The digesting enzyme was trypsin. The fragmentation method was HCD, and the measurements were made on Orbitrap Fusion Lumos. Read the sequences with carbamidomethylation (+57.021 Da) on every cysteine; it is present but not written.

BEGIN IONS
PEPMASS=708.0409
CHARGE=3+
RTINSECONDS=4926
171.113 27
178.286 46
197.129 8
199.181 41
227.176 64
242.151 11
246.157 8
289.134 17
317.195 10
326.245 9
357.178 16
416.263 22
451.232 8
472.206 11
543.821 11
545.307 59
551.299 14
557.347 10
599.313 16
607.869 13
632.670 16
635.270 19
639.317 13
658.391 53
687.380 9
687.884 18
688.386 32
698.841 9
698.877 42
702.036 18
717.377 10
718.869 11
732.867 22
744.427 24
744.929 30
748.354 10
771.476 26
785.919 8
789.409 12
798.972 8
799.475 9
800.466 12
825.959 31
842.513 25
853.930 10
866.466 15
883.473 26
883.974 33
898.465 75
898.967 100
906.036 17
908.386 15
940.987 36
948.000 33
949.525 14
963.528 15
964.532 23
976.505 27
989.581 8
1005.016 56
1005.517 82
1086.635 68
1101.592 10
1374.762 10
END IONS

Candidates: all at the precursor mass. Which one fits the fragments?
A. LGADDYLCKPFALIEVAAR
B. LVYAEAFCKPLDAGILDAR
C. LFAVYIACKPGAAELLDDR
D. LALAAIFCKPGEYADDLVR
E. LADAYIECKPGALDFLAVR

Choose A, LGADDYLCKPFALIEVAAR. b and y ions matched to peaks: 29 for A, 2 for B, 1 for C, 1 for D and 1 for E.

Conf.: 0.99
Annotated peaks:
- 1005.517: y18^2+ isotope
- 1086.635: y10
- 227.176: internal-LI
- 545.307: y5
- 1005.016: y18^2+
- 658.391: y6
- 199.181: internal-LI-CO
- 940.987: y16^2+
- 883.974: y15^2+ isotope
- 825.959: y14^2+
- 744.929: y13^2+ isotope
- 976.505: y17^2+
- 171.113: b2
- 883.473: y15^2+
- 771.476: y7
- 842.513: y8
- 744.427: y13^2+
- 732.867: b13^2+
- 416.263: y4
- 635.270: b6
- 702.036: parent-H2O^3+
- 687.884: y12^2+
- 289.134: internal-CK
- 357.178: b4
- 908.386: b8
- 607.869: y11^2+
- 789.409: b14^2+
- 543.821: y10^2+
- 472.206: b5
- 242.151: b3
- 317.195: y3
- 1374.762: y12
- 748.354: b7
- 853.930: b15^2+
- 989.581: y9
- 246.157: y2